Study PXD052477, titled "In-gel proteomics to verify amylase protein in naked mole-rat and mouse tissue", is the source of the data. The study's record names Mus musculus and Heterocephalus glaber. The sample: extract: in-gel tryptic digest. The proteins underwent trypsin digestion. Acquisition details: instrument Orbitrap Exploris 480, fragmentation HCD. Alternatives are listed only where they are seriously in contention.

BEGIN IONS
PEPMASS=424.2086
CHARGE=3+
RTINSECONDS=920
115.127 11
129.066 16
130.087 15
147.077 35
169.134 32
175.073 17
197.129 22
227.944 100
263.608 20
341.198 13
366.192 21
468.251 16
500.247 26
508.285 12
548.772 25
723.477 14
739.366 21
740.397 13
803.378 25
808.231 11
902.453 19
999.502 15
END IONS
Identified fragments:
341.20  y3
803.38  y7
902.45  y8
999.50  y9
500.25  y9^2+
548.77  y10^2+
366.19  y10^3+
175.07  b2
468.25  b5
130.09  y1-NH3
147.08  a2
169.13  int(PV-CO)
197.13  int(PV)
508.29  int(PPVVD)
Plausible peptides:
  SSPPVVDTM[Oxidation]HGK (confidence 0.80)
Neutral mass: 1269.604 Da